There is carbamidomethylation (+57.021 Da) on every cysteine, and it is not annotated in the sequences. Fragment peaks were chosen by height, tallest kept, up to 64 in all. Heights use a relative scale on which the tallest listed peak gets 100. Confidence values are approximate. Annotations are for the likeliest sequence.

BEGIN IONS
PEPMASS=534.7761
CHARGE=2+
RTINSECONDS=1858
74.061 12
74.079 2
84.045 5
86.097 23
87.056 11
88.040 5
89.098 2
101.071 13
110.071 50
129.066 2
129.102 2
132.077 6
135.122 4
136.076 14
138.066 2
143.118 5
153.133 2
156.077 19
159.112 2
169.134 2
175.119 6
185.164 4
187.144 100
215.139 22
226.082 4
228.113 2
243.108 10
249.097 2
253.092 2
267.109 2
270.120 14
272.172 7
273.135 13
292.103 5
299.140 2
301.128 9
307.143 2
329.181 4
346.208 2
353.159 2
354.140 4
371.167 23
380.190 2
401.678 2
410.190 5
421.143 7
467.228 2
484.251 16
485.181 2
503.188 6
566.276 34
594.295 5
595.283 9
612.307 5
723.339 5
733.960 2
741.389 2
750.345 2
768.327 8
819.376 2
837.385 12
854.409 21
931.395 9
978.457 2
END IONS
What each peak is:
- 156.08: y1+ +H
- 270.12: y2+ +N
- 371.17: y3+ +T
- 484.25: y4+ +L
- 612.31: y5+ +Q
- 854.41: y7+ +NQ
- 215.14: b2+ +TL
- 329.18: b3+ +N
- 138.07: y1-H2O+
- 253.09: y2-NH3+
- 353.16: y3-H2O+
- 354.14: y3-NH3+
- 467.23: y4-NH3+
- 594.30: y5-H2O+
- 595.28: y5-NH3+
- 723.34: y6-NH3+
- 837.39: y7-NH3+
- 74.06: a1+
- 187.14: a2+
- 243.11: int(NQ)
- 84.05: Q-NH3 immonium
- 86.10: L/I immonium
- 87.06: N immonium
- 101.07: Q immonium
- 110.07: H immonium
Leading candidate: TLNQQLTNH
Conf.: 99%
Next best: none close
Mods: none | Elemental formula: C44H73N15O16 | Calculated mass: 1067.5360 Da | Mass error: +1.6 ppm | Share of listed intensity explained: 67% | Bonds covered: 7 of 8 | Protein's organism: Homo sapiens | Precursor neutral mass: 1067.538 Da | Residues the ladder does not order: T1-L2

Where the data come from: Sample species: Homo sapiens. Conditions of this sample: run type: fraction series; material: primary fibroblasts, quiescent; genotype: mixed 1:1: Atg5 knockout and wild type with vector; method: SILAC 13C6 Arg/Lys heavy (wild type) vs light (Atg5-/-), high-pH fractionation, Q Exactive; silac mix: heavy wild type plus vector, light Atg5-/-; fraction: fraction 3. The fragments were produced by HCD.